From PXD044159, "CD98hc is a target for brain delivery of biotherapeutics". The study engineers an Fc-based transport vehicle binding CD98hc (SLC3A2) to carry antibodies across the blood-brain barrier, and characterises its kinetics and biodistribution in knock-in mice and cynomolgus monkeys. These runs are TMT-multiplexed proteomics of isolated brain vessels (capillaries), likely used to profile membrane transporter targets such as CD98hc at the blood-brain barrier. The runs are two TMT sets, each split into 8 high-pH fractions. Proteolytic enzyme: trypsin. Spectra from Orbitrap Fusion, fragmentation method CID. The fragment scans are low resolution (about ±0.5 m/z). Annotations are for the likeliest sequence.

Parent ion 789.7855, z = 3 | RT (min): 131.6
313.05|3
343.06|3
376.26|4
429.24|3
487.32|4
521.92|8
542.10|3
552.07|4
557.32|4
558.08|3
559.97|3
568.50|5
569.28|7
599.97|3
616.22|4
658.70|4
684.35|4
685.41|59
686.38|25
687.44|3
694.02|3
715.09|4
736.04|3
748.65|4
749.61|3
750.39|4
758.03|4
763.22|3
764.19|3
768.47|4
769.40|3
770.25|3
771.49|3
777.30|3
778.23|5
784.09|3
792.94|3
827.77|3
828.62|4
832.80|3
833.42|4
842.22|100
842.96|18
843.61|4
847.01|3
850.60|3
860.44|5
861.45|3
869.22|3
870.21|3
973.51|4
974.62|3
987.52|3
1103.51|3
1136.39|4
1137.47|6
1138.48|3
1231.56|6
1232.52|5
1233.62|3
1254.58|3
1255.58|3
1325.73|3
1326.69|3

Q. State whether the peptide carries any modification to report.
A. Yes: a TMT 6/10/11-plex tag on K13 and a TMT 6/10/11-plex tag on K17.

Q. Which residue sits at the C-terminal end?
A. K, lysine.

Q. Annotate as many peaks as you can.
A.
y1	376.26
b4	429.24
b9++ or y5++	521.92
y4	685.41
y4 13C	686.38
b13++	842.22
b11	1254.58

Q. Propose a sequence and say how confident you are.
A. EIEGEEIEIVLAK(+229.16)PPDK(+229.16)
Conf.: 0.99